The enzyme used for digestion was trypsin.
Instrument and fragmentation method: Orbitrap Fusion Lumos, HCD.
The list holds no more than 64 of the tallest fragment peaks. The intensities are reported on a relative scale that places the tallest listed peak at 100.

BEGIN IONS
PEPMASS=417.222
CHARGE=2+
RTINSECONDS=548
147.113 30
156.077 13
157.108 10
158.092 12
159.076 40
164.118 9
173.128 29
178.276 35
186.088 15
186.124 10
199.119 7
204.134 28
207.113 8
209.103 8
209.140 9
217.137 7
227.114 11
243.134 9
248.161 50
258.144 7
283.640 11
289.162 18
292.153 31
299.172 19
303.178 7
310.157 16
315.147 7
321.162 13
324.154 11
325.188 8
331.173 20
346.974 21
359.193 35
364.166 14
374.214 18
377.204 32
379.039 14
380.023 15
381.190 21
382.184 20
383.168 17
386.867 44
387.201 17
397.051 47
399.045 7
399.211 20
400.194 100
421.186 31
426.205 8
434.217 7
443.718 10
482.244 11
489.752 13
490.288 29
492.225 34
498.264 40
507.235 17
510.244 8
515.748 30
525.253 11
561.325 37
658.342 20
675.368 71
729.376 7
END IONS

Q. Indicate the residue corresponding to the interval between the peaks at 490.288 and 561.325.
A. The gap is 71.037, which matches alanine (A), residue mass 71.037.

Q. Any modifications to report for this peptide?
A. No modification to report.

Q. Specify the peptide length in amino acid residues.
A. Peptide length = 8 residues.

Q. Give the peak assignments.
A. y(1) = 147.113, y(2) = 248.161, y(3) = 377.204, y(4) = 490.288, y(5) = 561.325, y(6) = 675.368, b(2) = 159.076, y(3)-H2O = 359.193, y(6)-NH3 = 658.342, y(7)-NH3 = 729.376, internal NAI = 299.172

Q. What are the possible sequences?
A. {"SANAIETK": "99%"}

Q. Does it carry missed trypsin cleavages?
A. No.

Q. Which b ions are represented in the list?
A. b2.

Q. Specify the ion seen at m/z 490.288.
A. m/z 490.288 is due to y(4), that is, the last 4 residues (IETK), charge 1+.